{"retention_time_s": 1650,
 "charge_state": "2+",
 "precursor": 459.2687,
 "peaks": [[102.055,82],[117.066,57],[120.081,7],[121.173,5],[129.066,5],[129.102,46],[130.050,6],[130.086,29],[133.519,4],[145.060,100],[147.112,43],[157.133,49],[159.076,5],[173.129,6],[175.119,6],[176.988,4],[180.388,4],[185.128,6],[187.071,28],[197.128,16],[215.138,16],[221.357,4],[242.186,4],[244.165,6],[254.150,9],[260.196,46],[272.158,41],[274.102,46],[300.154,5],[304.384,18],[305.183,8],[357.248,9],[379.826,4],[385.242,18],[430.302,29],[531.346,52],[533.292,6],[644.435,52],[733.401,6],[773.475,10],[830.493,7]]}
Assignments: immonium E = 102.055 | a2 = 117.066 | y1-H2O = 129.102 | y1-NH3 = 130.086 | b2 = 145.060 | y1 = 147.112 | int TG = 159.076 | int GE = 187.071 | int IT-H2O = 197.128 | int IT = 215.138 | y2-H2O = 242.186 | int ITG-H2O = 254.150 | y2 = 260.196 | int ITG = 272.158 | b3 = 274.102 | int GEI = 300.154 | int ITGI = 385.242 | y4 = 430.302 | y5 = 531.346 | y6 = 644.435 | y7 = 773.475 | y8 = 830.493
Proposed peptide: SGEITGILK (prob. 0.99)
Modifications: none
Elemental formula: C40H72N10O14
Monoisotopic mass: 916.5229 Da
Precursor error: -0.1 ppm
Share of listed intensity explained: 82%
Bond coverage: 7 of 8
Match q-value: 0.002
Observed mass: 916.523 Da
Order taken from the database: G6-I7

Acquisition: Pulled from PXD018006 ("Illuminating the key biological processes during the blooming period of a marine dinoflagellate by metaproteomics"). Sample source (organism): Prorocentrum donghaiense. The sample: material: cells (field phytoplankton); setting: coastal sea, dinoflagellate bloom area; extract: tryptic peptides, high-pH reversed-phase fraction. The protein sample was treated with trypsin for digestion. Instrument: Q Exactive HF, HCD.